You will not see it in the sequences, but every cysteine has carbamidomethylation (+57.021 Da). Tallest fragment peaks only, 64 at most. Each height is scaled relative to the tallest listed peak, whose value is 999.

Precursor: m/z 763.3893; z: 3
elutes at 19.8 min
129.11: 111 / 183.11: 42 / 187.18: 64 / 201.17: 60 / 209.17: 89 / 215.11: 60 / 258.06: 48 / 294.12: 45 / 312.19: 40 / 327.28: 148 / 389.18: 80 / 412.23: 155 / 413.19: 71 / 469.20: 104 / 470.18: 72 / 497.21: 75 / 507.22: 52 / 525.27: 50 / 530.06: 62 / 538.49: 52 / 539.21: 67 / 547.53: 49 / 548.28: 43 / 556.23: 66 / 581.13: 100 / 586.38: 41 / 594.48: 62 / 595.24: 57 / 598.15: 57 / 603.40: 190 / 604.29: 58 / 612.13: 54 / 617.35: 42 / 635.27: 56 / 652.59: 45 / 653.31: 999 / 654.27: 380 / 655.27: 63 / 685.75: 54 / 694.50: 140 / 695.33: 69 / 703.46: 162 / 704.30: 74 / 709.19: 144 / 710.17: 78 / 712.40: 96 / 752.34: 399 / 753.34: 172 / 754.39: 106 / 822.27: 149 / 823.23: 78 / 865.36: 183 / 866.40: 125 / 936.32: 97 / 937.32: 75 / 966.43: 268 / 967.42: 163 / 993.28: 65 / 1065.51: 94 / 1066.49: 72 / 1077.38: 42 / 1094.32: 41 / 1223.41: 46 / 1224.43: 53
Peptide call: AHEDQQLNGTEVTIVPSGPPAK
How sure: very high, 99%
Other possibilities: nothing close
Mods: none
Formula: C98H158N28O35
Backbone bonds with an ion: 14 of 21
Taxon: Drosophila melanogaster
Explained peaks: y4 = 412.23; y5 = 469.20; y6 = 556.23; y7 = 653.31; y7++ = 327.28; y8 = 752.34; y9 = 865.36; y10 = 966.43; y11 = 1065.51; b5 = 581.13; b6 = 709.19; b7 = 822.27; b8 = 936.32; b9 = 993.28; b9++ = 497.21; b10 = 1094.32; b11 = 1223.41; b11++ = 612.13; b13++ = 712.40; y6-NH3 = 539.21; y7-H2O = 635.27; b10-NH3 = 1077.38; b11-H2O++ = 603.40; b13-H2O++ = 703.46; y7 13C = 654.27; b6 13C = 710.17; y8 13C = 753.34; b7 13C = 823.23; y9 13C = 866.40; y10 13C = 967.42; y11 13C = 1066.49

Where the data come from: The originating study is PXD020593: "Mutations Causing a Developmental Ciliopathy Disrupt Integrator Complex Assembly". Organisms in this study: Drosophila melanogaster and Homo sapiens. Sample conditions: strain: S2. The proteins underwent trypsin digestion. The instrument used was Orbitrap Fusion. Fragment masses are of low resolution, good to about 0.5 m/z.